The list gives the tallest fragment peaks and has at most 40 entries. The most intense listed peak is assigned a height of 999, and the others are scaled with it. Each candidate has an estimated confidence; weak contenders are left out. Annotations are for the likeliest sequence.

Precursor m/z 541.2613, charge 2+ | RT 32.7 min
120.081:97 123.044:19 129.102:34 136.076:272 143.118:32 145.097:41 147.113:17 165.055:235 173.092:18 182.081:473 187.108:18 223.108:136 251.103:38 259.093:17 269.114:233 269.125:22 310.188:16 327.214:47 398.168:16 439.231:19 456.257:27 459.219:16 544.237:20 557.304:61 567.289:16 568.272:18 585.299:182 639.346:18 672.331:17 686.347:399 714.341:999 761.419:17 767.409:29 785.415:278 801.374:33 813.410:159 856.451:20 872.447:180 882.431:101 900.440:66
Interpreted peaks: 714.34 = b6; 182.08 = y1; 686.35 = a6; 785.42 = a7; 136.08 = imm Y; 269.11 = y2; 585.30 = b5; 872.45 = a8; 813.41 = b7; 882.43 = b8-H2O; 900.44 = b8; 557.30 = a5; 327.21 = b3; 251.10 = y2-H2O; 143.12 = a2; 456.26 = b4; 544.24 = int(REEE); 439.23 = b4-NH3; 187.11 = int(VS); 568.27 = b5-NH3; 259.09 = int(EE); 310.19 = b3-NH3; 567.29 = b5-H2O
Plausible peptides:
1. GIREEEVSY, very high
Chemical formula: C46H72N12O18
Monoisotopic mass: 1080.5088 Da
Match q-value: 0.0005
Organism: Homo sapiens
Observed mass: 1080.508 Da
Residues the ladder does not order: G1-R3

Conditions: The sample material stems from Homo sapiens. Sample conditions: material: lung tumor tissue; clinical group: non-small cell lung carcinoma; extract: MHC class I immunoprecipitation (W6/32), eluted peptides. Note that the peptides were measured with no protease digestion. What were the spectra measured on? orbitrap.